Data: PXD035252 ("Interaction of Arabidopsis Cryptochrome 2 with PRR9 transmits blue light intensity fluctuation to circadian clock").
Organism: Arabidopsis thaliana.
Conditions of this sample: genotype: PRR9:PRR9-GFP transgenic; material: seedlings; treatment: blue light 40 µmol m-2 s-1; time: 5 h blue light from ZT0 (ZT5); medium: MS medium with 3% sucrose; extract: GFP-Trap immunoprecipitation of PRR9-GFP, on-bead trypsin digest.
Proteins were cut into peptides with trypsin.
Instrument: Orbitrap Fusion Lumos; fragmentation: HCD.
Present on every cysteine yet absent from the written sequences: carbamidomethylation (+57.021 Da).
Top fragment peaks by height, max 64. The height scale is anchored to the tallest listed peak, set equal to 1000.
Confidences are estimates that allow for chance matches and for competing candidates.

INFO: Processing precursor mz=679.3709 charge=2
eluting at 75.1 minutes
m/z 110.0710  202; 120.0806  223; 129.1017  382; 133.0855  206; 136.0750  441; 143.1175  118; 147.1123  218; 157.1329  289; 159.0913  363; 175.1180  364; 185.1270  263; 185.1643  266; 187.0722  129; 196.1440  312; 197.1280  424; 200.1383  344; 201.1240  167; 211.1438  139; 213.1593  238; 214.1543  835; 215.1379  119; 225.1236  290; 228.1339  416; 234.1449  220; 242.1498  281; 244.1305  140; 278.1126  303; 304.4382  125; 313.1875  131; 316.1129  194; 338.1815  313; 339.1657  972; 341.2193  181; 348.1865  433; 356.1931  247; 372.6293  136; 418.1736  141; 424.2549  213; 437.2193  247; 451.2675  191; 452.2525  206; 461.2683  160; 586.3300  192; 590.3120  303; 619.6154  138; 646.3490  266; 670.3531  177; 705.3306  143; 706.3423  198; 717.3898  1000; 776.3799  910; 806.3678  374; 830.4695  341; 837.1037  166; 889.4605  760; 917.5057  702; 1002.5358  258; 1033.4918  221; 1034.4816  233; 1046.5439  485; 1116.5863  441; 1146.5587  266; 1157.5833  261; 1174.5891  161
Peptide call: QINLIADEINSK
P(correct): 99%
Also possible: none
Calculated monoisotopic mass: 1356.7249 Da | Error: +1.7 ppm | Intensity explained: 41% | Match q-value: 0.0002
Peaks accounted for: y1-H2O at 129.1017; y1 at 147.1123; a2 at 214.1543; b2-NH3 at 225.1236; y2 at 234.1449; b2 at 242.1498; ADE internal at 316.1129; b3-H2O at 338.1815; b3-NH3 at 339.1657; INL internal at 341.2193; y3 at 348.1865; b3 at 356.1931; b4-H2O at 451.2675; b4-NH3 at 452.2525; y4 at 461.2683; y5 at 590.3120; precursor-H2O^2 at 670.3531; y6 at 705.3306; y7 at 776.3799; y8 at 889.4605; y9 at 1002.5358; y10 at 1116.5863
Apparently also in the isolation window: ALQESLASELAAR [z=2] - y1 at 175.1180; b2 at 185.1270; b3 at 313.1875; y6 at 646.3490; y7 at 717.3898; y8 at 830.4695; y9 at 917.5057; y10 at 1046.5439